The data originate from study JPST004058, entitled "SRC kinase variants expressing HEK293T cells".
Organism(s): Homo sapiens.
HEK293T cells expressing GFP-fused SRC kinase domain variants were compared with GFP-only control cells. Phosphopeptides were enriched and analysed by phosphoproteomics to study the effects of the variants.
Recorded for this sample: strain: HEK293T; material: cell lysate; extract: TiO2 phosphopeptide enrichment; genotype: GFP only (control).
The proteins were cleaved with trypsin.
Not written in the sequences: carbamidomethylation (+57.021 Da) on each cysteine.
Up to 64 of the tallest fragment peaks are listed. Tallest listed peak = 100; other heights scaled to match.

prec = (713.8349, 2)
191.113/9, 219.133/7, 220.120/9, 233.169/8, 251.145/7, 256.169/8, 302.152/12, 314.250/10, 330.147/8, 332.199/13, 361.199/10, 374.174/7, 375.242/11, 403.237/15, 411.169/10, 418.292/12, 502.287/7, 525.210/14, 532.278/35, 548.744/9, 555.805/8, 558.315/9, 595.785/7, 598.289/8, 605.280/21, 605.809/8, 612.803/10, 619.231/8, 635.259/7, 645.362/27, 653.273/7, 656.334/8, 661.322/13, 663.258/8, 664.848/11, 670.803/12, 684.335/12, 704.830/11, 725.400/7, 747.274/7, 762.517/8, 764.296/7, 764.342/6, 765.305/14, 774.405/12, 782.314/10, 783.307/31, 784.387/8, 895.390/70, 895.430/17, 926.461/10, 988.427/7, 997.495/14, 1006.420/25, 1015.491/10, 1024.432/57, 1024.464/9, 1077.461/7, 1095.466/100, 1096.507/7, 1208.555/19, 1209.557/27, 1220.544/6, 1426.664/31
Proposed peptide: AFLAELEQNS(ph)PK
Reliability: 98%
Mods: phosphorylation on S10
Chemical formula: C60H96N15O23P
Theoretical neutral mass: 1425.6541 Da
Organism: Homo sapiens
Observed mass: 1425.655 Da
Stretches of unproven order: A1-F2, S10-K12
What each peak is: 332.199: b3, 375.242: a4, 403.237: b4, 411.169: y3, 525.210: y4, 532.278: b5, 595.785: y10-H2O++, 635.259: y5-H2O, 645.362: b6, 653.273: y5, 664.848: prec-H3PO4++, 684.335: y6-H3PO4, 704.830: prec-H2O++, 764.296: y6-H2O, 774.405: b7, 782.314: y6, 895.390: y7, 926.461: y8-H3PO4, 997.495: y9-H3PO4, 1006.420: y8-H2O, 1024.432: y8, 1077.461: y9-H2O, 1095.466: y9, 1208.555: y10, 1209.557: y10 isotope, 1426.664: prec